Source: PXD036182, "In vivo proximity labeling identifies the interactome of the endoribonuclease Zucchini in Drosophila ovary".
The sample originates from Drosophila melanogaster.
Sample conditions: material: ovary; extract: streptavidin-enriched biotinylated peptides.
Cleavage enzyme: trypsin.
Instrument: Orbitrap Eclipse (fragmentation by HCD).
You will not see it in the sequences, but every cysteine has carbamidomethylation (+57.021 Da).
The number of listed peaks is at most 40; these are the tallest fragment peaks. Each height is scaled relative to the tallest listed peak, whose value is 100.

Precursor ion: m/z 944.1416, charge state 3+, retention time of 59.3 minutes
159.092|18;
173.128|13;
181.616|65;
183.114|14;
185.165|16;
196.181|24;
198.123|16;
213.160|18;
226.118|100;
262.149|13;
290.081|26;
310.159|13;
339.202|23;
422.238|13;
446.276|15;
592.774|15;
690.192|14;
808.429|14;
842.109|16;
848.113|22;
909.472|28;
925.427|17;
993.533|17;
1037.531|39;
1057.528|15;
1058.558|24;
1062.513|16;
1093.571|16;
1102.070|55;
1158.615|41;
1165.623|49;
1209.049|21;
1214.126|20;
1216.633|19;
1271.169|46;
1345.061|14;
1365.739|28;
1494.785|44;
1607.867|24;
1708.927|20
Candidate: ECPQLSMYITLESIKQTQYAALSR
P(correct): 99%
Mods: only the fixed ones
Calculated monoisotopic mass: 2829.4041 Da
Error: -0.4 ppm
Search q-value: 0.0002
Protein: Molybdenum cofactor synthesis protein cinnamon (cin, P39205)
Location: 94-117
Species: Drosophila melanogaster
Precursor neutral mass: 2829.403 Da
What each peak is: 198.12: internal PQ-CO, 226.12: internal PQ, 262.15: y2, 290.08: b2, 339.20: internal PQL, 446.28: y4, 808.43: y7, 909.47: y8, 1037.53: y9, 1058.56: y18^2, 1093.57: y19-NH3^2, 1102.07: y19^2, 1158.62: y20^2, 1165.62: y10, 1214.13: y21-NH3^2, 1271.17: y22^2, 1365.74: y12, 1494.79: y13, 1607.87: y14, 1708.93: y15